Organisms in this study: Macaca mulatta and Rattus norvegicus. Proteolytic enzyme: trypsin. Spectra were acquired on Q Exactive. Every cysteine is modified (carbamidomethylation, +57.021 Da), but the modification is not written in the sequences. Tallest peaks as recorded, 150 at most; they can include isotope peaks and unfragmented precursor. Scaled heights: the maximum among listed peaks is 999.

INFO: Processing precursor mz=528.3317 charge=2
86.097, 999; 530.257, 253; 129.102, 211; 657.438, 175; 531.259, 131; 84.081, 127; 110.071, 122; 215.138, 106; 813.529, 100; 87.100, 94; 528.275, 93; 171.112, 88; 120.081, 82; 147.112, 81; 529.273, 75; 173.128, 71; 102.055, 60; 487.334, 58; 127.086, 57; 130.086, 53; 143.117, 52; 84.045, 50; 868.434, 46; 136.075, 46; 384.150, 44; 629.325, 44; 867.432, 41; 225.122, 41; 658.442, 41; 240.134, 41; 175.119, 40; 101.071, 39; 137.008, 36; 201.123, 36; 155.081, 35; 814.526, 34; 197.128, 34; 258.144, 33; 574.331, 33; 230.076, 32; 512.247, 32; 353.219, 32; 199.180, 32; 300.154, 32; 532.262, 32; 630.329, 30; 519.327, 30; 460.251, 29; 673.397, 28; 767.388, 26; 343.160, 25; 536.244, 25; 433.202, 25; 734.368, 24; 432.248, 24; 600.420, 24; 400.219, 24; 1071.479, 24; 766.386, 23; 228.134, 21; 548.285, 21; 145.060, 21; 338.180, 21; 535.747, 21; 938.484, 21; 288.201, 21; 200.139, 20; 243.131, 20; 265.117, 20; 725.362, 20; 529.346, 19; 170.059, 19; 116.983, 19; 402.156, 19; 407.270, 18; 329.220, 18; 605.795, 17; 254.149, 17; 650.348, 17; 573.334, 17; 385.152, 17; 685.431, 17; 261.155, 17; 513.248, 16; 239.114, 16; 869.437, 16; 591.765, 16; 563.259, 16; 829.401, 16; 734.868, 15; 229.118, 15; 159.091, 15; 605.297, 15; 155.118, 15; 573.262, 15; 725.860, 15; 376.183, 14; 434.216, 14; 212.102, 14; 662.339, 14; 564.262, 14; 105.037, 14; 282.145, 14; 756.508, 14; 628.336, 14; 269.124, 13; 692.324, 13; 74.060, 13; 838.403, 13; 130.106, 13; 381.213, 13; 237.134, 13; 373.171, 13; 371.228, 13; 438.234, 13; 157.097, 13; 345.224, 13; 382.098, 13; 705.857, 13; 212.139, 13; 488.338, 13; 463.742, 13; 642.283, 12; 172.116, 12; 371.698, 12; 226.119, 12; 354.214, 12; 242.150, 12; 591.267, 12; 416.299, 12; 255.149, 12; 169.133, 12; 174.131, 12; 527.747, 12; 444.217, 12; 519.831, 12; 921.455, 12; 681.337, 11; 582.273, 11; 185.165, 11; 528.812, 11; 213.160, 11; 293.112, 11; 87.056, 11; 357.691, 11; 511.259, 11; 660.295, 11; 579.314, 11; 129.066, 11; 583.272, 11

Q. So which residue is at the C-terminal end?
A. Lysine, symbol K.

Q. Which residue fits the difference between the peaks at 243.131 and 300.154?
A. The two peaks differ by 57.023; this matches glycine (G), residue mass 57.021.

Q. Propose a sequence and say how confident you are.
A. ELGVGIALRK
How sure: 0.85
Close rivals: ELGVGLALRK (confidence 0.10)
Mass alone cannot separate the I and L versions.

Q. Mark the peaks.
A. 86.097 immonium L/I, 129.102 y1-H2O+, 657.438 y6+, 84.081 immonium K-NH3, 215.138 a2+, 813.529 y8+, 87.100 immonium L/I M+1, 171.112 internal LG, 147.112 y1+, 102.055 a1+, 487.334 y4+, 130.086 y1-NH3+, 143.117 internal LG-CO, 84.045 immonium E-H2O, 225.122 b2-H2O+, 658.442 y6+ M+1, 814.526 y8+ M+1, 300.154 b3+, 519.327 p-H2O++, 600.420 y5+, 243.131 b2+, 407.270 y8++, 329.220 y6++, 282.145 b3-H2O+, 756.508 y7+, 130.106 y1-H2O+ M+1, 381.213 b4-H2O+, 438.234 b5-H2O+, 157.097 internal GV, 488.338 y4+ M+1, 172.116 internal LG M+1, 242.150 internal GIA, 416.299 y3+, 519.831 p-H2O++ M+1

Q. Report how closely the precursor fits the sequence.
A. The calculated value is m/z 528.3322, and the resulting error is -1.0 ppm.